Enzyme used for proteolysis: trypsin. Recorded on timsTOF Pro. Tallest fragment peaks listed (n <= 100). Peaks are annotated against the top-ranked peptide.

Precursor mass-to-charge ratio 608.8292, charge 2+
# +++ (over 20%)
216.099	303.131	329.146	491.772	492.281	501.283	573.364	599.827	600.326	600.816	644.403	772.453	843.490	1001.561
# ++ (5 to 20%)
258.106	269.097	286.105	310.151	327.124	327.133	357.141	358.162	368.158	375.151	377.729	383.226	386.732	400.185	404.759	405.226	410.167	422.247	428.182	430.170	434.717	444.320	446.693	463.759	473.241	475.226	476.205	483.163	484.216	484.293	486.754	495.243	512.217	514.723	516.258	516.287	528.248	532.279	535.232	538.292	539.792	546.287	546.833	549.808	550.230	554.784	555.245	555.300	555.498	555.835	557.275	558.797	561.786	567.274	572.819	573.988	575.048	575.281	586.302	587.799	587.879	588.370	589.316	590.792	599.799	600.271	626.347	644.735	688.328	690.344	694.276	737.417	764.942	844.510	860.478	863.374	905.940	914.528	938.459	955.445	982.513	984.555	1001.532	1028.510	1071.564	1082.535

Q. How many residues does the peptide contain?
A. Number of residues: 12.

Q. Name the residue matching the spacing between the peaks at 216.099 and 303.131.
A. The match is serine (S): gap 87.032, residue mass 87.032.

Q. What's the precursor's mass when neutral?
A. 1215.644 Da; that is (m/z − 1.00728) times 2.

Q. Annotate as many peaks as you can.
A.
- 216.10: b2+
- 286.11: b3-NH3+
- 303.13: b3+
- 329.15: internal QAQ(deam)
- 357.14: b4-NH3+
- 386.73: y7++
- 400.19: internal AQAQ(deam)
- 422.25: y8++
- 428.18: b5-NH3+
- 444.32: y4+
- 492.28: y10-H2O++
- 501.28: y10++
- 555.25: b6-H2O+
- 573.36: y5+
- 599.83: precursor-H2O++
- 600.33: precursor-NH3++
- 644.40: y6+
- 772.45: y7+
- 843.49: y8+
- 914.53: y9+
- 984.56: y10-NH3+
- 1001.56: y10+

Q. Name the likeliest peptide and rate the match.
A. {"TNSAAQAQ(deam)ILAK": "confident"}

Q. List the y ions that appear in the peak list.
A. y4, y5, y6, y7, y8, y9 and y10.